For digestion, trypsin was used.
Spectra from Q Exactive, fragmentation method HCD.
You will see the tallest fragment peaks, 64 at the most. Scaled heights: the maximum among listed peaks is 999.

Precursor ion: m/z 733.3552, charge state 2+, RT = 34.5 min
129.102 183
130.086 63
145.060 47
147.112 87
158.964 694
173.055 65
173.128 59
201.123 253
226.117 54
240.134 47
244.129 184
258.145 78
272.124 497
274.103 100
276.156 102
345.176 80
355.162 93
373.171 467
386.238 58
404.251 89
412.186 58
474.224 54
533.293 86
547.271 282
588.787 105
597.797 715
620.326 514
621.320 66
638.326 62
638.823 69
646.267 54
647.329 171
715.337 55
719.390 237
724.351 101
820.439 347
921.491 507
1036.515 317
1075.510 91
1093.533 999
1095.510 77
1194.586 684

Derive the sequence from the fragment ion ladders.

A neutral mass of 1464.696 Da follows from the precursor at m/z 733.3552 with charge 2+.

y series, reading in from the C-terminus, initial value water plus a proton (19.018):
y1 147.112: +128.094 = K
y2 276.156: +129.044 = E
y3 404.251: +128.095 = K
y4 533.293: +129.042 = E
y5 620.326: +87.033 = S
y6 719.390: +99.064 = V
y7 820.439: +101.049 = T
y8 921.491: +101.052 = T
y9 1036.515: +115.024 = D
y10 1093.533: +57.018 = G
y11 1194.586: +101.053 = T
From the final y ion to the whole peptide (MH+): 271.12 = a gap (could be D + R, in either order)

b ladder as read from the N-terminus, with a proton (1.007) as the base:
b2 173.055: +172.048 = a gap (could be D + G, in either order)
b3 272.124: +99.069 = V
b4 373.171: +101.047 = T
b(n) 646.267: +273.096 = a gap (could be S + W, in either order)

These singly charged ions give only part of the sequence: [gap 172.048]VTGDTTVSEKEK.

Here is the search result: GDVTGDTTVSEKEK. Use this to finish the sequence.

- GD: calculated 172.048, observed 172.048
Total: 1464.694 Da calculated, 1464.696 Da from the precursor.

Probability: 0.99
Peak annotations: {"y(1)": 147.112, "y(2)": 276.156, "y(3)": 404.251, "y(4)": 533.293, "y(5)": 620.326, "y(6)": 719.390, "y(7)": 820.439, "y(8)": 921.491, "y(9)": 1036.515, "y(10)": 1093.533, "y(10)(2+)": 547.271, "y(11)": 1194.586, "y(11)(2+)": 597.797, "y(12)(2+)": 647.329, "b(2)": 173.055, "b(3)": 272.124, "b(4)": 373.171, "b(7)": 646.267, "y(1)-H2O": 129.102, "y(1)-NH3": 130.086, "y(2)-H2O": 258.145, "y(3)-H2O": 386.238, "y(11)-H2O(2+)": 588.787, "y(12)-H2O(2+)": 638.326, "y(12)-NH3(2+)": 638.823, "b(4)-H2O": 355.162, "b(5)-H2O": 412.186, "a(2)": 145.060, "a(3)": 244.129, "a(4)": 345.176, "parent-H2O(2+)": 724.351, "internal VT-CO": 173.128, "internal VT": 201.123, "internal TGD": 274.103}